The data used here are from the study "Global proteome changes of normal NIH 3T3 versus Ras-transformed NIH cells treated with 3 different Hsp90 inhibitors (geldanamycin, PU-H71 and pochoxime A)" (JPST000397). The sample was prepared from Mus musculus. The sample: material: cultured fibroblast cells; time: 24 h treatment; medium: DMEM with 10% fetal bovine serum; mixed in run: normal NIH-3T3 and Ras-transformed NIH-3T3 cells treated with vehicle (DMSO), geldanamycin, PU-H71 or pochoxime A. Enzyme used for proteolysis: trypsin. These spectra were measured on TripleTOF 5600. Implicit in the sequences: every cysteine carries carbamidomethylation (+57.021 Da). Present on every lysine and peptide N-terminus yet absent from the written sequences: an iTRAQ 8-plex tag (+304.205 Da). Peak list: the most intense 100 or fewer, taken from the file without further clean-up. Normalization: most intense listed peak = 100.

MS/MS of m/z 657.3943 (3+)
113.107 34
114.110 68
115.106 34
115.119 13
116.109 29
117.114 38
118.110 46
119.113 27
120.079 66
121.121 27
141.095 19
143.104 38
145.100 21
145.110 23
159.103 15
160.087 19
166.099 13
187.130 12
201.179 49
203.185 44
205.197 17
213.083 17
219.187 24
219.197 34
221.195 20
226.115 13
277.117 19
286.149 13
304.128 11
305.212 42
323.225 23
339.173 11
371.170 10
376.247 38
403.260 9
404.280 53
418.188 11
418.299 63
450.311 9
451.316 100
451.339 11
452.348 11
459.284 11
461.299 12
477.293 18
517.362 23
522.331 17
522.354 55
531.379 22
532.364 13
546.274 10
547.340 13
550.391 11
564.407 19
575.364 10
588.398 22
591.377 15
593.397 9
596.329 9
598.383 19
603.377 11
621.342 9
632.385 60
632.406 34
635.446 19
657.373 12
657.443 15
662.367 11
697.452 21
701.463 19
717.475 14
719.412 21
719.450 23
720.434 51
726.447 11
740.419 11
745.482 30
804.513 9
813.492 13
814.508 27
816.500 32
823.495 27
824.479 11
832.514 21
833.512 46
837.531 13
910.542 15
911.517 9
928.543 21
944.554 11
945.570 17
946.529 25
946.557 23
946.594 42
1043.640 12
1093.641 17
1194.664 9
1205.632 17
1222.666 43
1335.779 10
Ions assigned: 113.107 [reporter], 114.110 [reporter], 115.106 [reporter], 115.119 [reporter], 116.109 [reporter], 117.114 [reporter], 118.110 [reporter], 119.113 [reporter], 121.121 [reporter], 305.212 [intact tag], 404.280 [b1], 451.316 [y1], 517.362 [b2], 522.354 [y2], 632.385 [b3], 635.446 [y3], 745.482 [b4], 804.513 [a5], 814.508 [b5-H2O], 832.514 [b5], 928.543 [b6-H2O], 946.557 [b6], 1093.641 [b7], 1194.664 [a8], 1205.632 [b8-NH3], 1222.666 [b8]
Peptide: VLDLSNFEILAK
How sure: confident
Modifications: only the fixed ones; Molecular formula: C77[13C]14H152N20[15N]2O25; Calculated mass: 1969.1709 Da; Share of listed intensity explained: 38%; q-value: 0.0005; Source protein: Dual E2 ubiquitin-conjugating enzyme/E3 ubiquitin-protein ligase BIRC6 (Birc6, O88738); Protein positions: 918-929; Organism: Mus musculus